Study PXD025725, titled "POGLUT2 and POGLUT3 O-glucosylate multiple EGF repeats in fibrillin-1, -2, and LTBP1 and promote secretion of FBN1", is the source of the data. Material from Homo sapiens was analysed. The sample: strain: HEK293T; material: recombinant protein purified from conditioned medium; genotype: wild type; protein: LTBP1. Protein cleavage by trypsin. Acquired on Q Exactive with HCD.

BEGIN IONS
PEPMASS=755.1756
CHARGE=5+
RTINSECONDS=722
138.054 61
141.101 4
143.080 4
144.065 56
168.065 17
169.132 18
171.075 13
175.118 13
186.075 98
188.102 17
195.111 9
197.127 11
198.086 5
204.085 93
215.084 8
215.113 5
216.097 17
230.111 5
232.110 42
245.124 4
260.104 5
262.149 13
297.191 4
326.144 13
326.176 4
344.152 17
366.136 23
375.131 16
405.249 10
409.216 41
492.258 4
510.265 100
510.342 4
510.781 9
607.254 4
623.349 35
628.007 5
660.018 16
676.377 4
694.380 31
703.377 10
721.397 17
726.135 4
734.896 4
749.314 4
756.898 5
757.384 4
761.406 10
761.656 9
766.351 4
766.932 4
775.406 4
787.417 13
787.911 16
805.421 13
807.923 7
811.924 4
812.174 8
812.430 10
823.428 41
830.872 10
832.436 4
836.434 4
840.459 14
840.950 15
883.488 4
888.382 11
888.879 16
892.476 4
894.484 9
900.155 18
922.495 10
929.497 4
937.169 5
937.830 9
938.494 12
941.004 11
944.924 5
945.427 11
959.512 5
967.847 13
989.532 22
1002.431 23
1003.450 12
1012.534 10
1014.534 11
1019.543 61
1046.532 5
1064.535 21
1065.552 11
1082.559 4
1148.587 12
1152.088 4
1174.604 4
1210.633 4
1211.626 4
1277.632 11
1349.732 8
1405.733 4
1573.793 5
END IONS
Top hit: NTQPVAKSTHPPPLPAKEEPVEALTFSR with O-linked sugar of composition HexNAc2Hex2 (+730.264 Da); the site is not settled [0.90]
Peak annotations:
138.054: ox HexNAc fragment
144.065: ox HexNAc fragment
168.065: ox HexNAc-2H2O
169.132: int(PV-CO)
175.118: y1
186.075: ox HexNAc-H2O
188.102: a2
195.111: int(PP)
197.127: int(PV)
198.086: b2-H2O
204.085: ox HexNAc
216.097: b2
230.111: int(TQ)
245.124: y2-NH3
262.149: y2
297.191: int(PAK)
326.144: b3-H2O
344.152: b3
366.136: ox HexHexNAc
405.249: int(PPPL)
409.216: y3
492.258: y4-H2O
510.265: y4
623.349: y5
660.018: y18+++
676.377: y6-H2O
694.380: y6
703.377: y12++
721.397: b7-H2O
734.896: b14++
787.417: y14++
805.421: y7-H2O
811.924: Y1++++
812.174: Y1++++ iso1
812.430: Y1++++ iso2
823.428: y7
892.476: y16++
900.155: y25+++
922.495: y8
938.494: b18-H2O++
941.004: y17++
989.532: y18++
1014.534: Y0+++
1019.543: y9
1046.532: b10-H2O
1064.535: b10
1148.587: y10
1152.088: y21++
1174.604: b22++
1277.632: y11
1349.732: y25++
1405.733: y12
1573.793: y14